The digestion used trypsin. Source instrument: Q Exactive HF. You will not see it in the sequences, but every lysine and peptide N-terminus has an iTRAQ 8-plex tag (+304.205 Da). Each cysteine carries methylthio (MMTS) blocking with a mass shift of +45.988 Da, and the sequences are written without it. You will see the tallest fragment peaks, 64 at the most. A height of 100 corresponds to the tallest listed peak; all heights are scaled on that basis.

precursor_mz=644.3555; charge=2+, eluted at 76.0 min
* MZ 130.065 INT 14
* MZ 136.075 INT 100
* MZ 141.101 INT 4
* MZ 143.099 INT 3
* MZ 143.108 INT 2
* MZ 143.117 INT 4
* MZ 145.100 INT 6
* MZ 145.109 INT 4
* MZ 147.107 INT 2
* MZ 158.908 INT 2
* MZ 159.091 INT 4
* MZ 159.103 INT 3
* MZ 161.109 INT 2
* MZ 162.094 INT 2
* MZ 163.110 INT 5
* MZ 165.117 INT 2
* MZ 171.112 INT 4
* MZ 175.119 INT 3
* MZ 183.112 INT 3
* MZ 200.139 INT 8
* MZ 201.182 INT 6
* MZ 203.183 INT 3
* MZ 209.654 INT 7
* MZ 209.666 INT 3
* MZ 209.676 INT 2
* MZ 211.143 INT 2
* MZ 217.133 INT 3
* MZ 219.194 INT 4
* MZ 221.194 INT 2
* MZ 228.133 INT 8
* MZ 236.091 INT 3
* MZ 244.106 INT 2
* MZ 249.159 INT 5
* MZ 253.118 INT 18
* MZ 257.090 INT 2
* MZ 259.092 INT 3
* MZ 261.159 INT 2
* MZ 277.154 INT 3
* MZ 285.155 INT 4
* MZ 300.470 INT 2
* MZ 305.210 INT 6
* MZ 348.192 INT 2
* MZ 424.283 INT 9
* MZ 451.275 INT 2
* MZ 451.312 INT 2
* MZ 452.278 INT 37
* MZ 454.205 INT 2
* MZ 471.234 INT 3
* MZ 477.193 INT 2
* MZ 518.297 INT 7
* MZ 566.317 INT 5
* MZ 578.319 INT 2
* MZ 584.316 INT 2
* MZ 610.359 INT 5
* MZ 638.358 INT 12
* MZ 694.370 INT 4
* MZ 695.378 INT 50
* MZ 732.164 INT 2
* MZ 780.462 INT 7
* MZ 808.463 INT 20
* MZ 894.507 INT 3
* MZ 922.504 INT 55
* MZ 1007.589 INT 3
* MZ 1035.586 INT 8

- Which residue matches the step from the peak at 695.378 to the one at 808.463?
  The gap equals 113.085 and corresponds to leucine or isoleucine (L/I), which has a residue mass of 113.084.

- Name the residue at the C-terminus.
  Residue: alanine (A).

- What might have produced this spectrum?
  FWGINLYA
P(correct): 99%

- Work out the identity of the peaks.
  253.118 [y2 +YA] | 452.278 [b1 +F] | 638.358 [b2 +W] | 695.378 [b3 +G] | 808.463 [b4 +I] | 922.504 [b5 +N] | 1035.586 [b6 +L] | 348.192 [y3-H2O] | 424.283 [a1] | 610.359 [a2] | 780.462 [a4] | 894.507 [a5] | 1007.589 [a6] | 143.117 [int(GI-CO)] | 171.112 [int(GI)] | 200.139 [int(IN-CO)] | 228.133 [int(IN)] | 244.106 [int(WG)] | 249.159 [int(LY-CO)] | 277.154 [int(LY)] | 285.155 [int(GIN)] | 471.234 [int(WGIN)] | 136.075 [imm Y] | 159.091 [imm W] | 305.210 [intact tag]

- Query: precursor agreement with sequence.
  Referenced to the computed m/z of 644.3556, the error is -0.1 ppm.